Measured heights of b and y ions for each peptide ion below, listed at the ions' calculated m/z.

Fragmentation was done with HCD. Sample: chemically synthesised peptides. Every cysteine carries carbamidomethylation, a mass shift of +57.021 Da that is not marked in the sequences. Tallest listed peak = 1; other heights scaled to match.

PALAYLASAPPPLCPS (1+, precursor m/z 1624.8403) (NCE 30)
169.097; I=0.02 [b(2)]
282.181; I=0.03 [b(3)]
353.218; I=0.04 [b(4)]
363.133; I=0.03 [y(3)]
516.282; I=0.07 [b(5)]
573.270; I=0.06 [y(5)]
629.366; I=0.04 [b(6)]
670.323; I=0.25 [y(6)]
700.403; I=0.04 [b(7)]
767.376; I=1.00 [y(7)]
787.435; I=0.03 [b(8)]
838.413; I=0.04 [y(8)]
858.472; I=0.01 [b(9)]
955.525; I=0.01 [b(10)]

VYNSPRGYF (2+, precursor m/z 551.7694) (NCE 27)
166.086; I=0.11 [y(1)]
263.139; I=0.20 [b(2)]
377.182; I=0.05 [b(3)]
420.704; I=0.02 [y(7)^2+]
464.214; I=0.02 [b(4)]
469.230; I=0.01 [b(8)^2+]
502.235; I=0.06 [y(8)^2+]
542.272; I=0.02 [y(4)]
639.325; I=0.21 [y(5)]
726.357; I=0.29 [y(6)]
840.400; I=1.00 [y(7)]
937.453; I=0.06 [b(8)]
1003.463; I=0.21 [y(8)]

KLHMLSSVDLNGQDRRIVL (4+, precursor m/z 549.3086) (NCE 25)
132.102; I=0.08 [y(1)]
255.646; I=0.02 [b(4)^2+]
312.189; I=0.22 [b(5)^2+]
328.732; I=0.05 [y(5)^2+]
355.705; I=0.16 [b(6)^2+]
379.245; I=0.07 [b(3)]
395.235; I=0.02 [y(10)^3+]
399.221; I=0.13 [b(7)^2+]
448.755; I=0.15 [b(8)^2+]
466.600; I=0.04 [y(12)^3+]
478.785; I=0.03 [y(8)^2+]
495.611; I=0.02 [y(13)^3+]
506.268; I=0.13 [b(9)^2+]
510.286; I=0.08 [b(4)]
524.622; I=0.04 [y(14)^3+]
535.807; I=0.17 [y(9)^2+]
562.810; I=0.04 [b(10)^2+]
592.349; I=0.27 [y(10)^2+]
623.370; I=0.05 [b(5)]
649.862; I=1.00 [y(11)^2+]
651.683; I=0.03 [y(17)^3+]
688.377; I=0.04 [b(18)^3+]
689.377; I=0.04 [y(18)^3+]
699.397; I=0.22 [y(12)^2+]
710.402; I=0.04 [b(6)]
742.913; I=0.24 [y(13)^2+]
786.429; I=0.50 [y(14)^2+]
797.434; I=0.06 [b(7)]
842.971; I=0.05 [y(15)^2+]
896.502; I=0.02 [b(8)]

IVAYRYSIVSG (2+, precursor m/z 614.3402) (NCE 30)
163.071; I=1.00 [y(2)]
213.160; I=0.56 [b(2)]
262.140; I=0.15 [y(3)]
284.197; I=0.10 [b(3)]
427.232; I=0.12 [b(7)^2+]
447.260; I=0.01 [b(4)]
483.774; I=0.03 [b(8)^2+]
576.824; I=0.02 [b(10)^2+]
603.361; I=0.07 [b(5)]
766.425; I=0.02 [b(6)]
781.420; I=0.05 [y(7)]
853.457; I=0.46 [b(7)]
944.484; I=0.11 [y(8)]
966.541; I=0.97 [b(8)]
1015.521; I=0.86 [y(9)]
1065.609; I=0.61 [b(9)]
1114.589; I=0.09 [y(10)]